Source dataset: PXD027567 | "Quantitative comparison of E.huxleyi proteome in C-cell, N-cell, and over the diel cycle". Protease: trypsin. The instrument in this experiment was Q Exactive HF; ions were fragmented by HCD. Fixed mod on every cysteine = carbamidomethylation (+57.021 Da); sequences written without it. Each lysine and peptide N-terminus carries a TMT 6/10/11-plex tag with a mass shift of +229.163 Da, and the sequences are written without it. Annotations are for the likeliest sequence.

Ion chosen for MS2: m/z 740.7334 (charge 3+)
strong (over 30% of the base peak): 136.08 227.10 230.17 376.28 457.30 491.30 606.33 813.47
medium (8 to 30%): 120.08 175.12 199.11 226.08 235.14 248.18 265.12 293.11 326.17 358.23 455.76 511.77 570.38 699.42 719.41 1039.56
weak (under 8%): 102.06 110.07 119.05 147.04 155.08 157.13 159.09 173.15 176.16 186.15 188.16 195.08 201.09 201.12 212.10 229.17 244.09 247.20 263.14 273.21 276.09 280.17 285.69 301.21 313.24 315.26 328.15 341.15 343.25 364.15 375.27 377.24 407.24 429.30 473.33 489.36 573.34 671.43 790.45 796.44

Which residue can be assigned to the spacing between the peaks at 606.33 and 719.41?
It works out to 113.08, which fits leucine or isoleucine (L/I) (residue mass 113.08).

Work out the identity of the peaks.
376.28 [y1 +K] | 491.30 [y2 +D] | 606.33 [y3 +D] | 719.41 [y4 +L] | 790.45 [y5 +A] | 358.23 [b2 +GA] | 457.30 [b3 +V] | 570.38 [b4 +L] | 699.42 [b5 +E] | 813.47 [b6 +N] | 1039.56 [b8 +PE] | 796.44 [b6-17] | 429.30 [a3] | 671.43 [a5] | 199.11 [PE-28 internal] | 201.09 [EA internal] | 212.10 [NP internal] | 226.08 [EN-18 internal] | 227.10 [PE internal] | 235.14 [VY-28 internal] | 244.09 [EN internal] | 263.14 [VY internal] | 265.12 [YE-28 internal] | 293.11 [YE internal] | 326.17 [PEV internal] | 341.15 [ENP internal] | 364.15 [YEA internal] | 102.06 [imm(E)] | 136.08 [imm(Y)] | 230.17 [tag ion]

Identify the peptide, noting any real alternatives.
GAVLENPEVYEALDDK
Match confidence: near certain
Not ruled out: -

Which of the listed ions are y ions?
y1, y2, y3, y4 and y5.

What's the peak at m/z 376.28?
The ion y1 gives the peak at m/z 376.28; it corresponds to the last residue (K), charge 1+.

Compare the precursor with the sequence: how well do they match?
Calculated m/z: 740.7315; error: +2.5 ppm.

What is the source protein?
EF-hand domain-containing protein (EMIHUDRAFT_236958, R1EZ64), residues 71 to 86; it is shared, with other genes numbering 1.